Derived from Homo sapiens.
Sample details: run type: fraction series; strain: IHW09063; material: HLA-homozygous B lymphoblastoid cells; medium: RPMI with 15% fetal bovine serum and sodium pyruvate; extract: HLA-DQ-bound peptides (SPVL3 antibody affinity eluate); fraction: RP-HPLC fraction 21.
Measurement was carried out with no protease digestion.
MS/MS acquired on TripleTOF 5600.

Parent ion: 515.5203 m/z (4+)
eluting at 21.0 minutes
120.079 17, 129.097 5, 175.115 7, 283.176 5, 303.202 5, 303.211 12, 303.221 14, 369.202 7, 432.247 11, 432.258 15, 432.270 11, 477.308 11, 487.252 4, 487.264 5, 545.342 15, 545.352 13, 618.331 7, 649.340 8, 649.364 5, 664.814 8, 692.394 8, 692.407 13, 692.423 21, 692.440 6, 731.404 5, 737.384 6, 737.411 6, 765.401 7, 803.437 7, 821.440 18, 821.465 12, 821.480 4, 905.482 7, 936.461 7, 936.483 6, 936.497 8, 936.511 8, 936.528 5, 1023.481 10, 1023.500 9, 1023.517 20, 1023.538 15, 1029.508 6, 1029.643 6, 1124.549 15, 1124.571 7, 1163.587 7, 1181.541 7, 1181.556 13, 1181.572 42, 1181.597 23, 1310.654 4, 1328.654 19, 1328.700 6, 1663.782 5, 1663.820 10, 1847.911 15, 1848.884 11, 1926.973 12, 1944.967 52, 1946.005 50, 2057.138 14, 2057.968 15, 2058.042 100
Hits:
* LPGKSTFFGTSDEFIEKR (confidence 99%)
Modified residues: none
Formula: C94H143N23O29
Calculated mass: 2058.0422 Da
Error: +4.8 ppm
Explained intensity: 37%
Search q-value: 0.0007
Species: Homo sapiens
Residues whose order the peaks leave open: G3-K4, S5-F7
Ion assignments: immonium F at 120.079, y1 at 175.115, internal PGK at 283.176, y2 at 303.211, y3 at 432.258, y4 at 545.342, y17(3+) at 649.340, y11(2+) at 664.814, y5 at 692.407, b7 at 731.404, y6-H2O at 803.437, y6 at 821.440, y7 at 936.483, y8 at 1023.517, y9 at 1124.549, y10-H2O at 1163.587, y10 at 1181.572, y11-H2O at 1310.654, y11 at 1328.654, y14 at 1663.782, y16 at 1848.884, y17 at 1946.005